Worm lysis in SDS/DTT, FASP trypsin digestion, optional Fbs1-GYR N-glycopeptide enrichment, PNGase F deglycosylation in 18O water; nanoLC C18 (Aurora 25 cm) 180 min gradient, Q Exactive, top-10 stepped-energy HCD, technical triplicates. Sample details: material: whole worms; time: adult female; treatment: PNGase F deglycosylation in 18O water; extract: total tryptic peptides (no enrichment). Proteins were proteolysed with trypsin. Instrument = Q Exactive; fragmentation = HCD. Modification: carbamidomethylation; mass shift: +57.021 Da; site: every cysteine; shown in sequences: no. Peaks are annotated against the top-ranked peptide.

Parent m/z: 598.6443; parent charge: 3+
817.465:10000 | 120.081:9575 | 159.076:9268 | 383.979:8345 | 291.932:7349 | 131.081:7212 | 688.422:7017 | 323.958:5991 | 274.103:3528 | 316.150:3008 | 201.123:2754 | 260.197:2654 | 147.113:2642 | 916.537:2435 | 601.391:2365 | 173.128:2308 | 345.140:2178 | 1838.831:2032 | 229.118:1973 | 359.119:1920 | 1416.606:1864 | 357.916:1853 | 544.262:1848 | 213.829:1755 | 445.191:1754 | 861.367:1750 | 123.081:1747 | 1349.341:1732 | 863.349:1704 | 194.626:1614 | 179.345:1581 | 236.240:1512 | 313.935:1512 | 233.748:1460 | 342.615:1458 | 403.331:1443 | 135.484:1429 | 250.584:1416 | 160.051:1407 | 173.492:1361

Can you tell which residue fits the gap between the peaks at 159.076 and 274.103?
gap=115.027; residue=aspartate (D); residue mass=115.027

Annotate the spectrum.
147.113 = y1 +K | 260.197 = y2 +L | 601.391 = y5 +LDI | 688.422 = y6 +S | 817.465 = y7 +E | 916.537 = y8 +V | 159.076 = b2 +SA | 274.103 = b3 +D | 345.140 = b4 +A | 131.081 = a2 | 173.128 = int SL-CO | 201.123 = int SL | 229.118 = int VE | 316.150 = int DSL | 445.191 = int ESLD | 120.081 = F immonium

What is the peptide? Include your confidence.
SADAFADSLVESLDILK
P(correct): 99%
Other candidates: -

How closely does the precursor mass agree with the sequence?
The m/z should be 598.6438 in theory, so the error is +0.9 ppm.

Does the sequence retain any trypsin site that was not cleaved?
None.

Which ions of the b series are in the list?
b2, b3 and b4.